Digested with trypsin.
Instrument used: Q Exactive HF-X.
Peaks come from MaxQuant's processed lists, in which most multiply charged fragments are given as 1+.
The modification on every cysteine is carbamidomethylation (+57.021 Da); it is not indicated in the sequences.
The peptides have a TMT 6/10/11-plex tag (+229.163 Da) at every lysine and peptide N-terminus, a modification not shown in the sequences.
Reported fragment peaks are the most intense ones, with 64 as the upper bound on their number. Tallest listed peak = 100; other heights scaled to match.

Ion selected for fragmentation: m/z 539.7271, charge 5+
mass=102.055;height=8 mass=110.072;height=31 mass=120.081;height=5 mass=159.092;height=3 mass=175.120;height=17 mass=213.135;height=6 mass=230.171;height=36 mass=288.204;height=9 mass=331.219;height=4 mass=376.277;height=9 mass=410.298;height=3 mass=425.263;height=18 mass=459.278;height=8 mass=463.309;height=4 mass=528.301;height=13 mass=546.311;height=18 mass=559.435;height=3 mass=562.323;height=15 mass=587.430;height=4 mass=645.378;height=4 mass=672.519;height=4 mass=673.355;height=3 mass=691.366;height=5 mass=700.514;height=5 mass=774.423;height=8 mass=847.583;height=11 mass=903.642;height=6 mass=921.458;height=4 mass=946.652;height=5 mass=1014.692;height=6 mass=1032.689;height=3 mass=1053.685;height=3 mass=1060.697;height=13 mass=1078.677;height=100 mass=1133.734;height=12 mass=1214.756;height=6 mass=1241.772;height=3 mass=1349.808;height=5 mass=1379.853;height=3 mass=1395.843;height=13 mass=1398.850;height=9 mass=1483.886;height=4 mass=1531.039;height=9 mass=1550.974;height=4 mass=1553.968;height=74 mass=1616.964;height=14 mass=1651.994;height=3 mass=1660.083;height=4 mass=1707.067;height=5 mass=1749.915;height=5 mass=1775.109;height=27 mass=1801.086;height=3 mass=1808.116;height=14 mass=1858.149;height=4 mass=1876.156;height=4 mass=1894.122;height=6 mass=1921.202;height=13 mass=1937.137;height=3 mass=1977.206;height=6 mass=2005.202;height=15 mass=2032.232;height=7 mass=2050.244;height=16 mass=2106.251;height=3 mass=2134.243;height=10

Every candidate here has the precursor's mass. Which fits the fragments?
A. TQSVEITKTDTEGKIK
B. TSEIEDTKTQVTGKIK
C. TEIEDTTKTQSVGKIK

Option A. Looking at matched b and y ions, we get 14 for A, 3 for B and 3 for C.

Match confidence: 0.99
Annotation:
imm(E): 102.06
tag ion: 230.17
b1: 331.22
y1: 376.28
b2: 459.28
b3-H2O: 528.30
b3: 546.31
b4: 645.38
b5: 774.42
y4: 903.64
y5: 1032.69
y6: 1133.73
y8: 1349.81
y9: 1707.07
y10: 1808.12
y11: 1921.20
y12-H2O: 2032.23
y12: 2050.24